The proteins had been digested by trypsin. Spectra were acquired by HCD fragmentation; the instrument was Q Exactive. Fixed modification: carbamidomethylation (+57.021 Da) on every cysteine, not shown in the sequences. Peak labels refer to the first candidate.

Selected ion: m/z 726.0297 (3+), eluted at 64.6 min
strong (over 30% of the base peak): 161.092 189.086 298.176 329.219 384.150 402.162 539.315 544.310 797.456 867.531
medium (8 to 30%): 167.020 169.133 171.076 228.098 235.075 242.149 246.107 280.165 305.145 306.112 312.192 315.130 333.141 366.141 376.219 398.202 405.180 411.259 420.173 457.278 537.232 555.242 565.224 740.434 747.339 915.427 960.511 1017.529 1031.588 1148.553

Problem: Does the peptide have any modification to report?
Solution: Yes. Modification list: oxidation on M2.

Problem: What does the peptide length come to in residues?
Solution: A total of 22 residues.

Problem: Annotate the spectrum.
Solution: y5 at 544.310 | y8 at 797.456 | y10 at 1017.529 | b3 at 306.112 | b2 at 235.075 | b2-64 at 171.076 | b10 at 915.427 | y7 at 740.434 | b8 at 747.339 | y3 at 376.219 | internal-AVA at 242.149 | internal-PATQ at 398.202 | y9 at 960.511 | b4 at 405.180

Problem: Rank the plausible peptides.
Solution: SM(+15.99)AVAGVDPAIMGYGPVPATQK
Est. probability: 99%
Competing matches: none

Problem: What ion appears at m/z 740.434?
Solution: m/z 740.434: y7, the last 7 residues (PVPATQK), charge 1+.

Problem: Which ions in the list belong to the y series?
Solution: y3, y5, y7, y8, y9 and y10.

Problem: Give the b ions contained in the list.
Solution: b2, b3, b4, b8 and b10.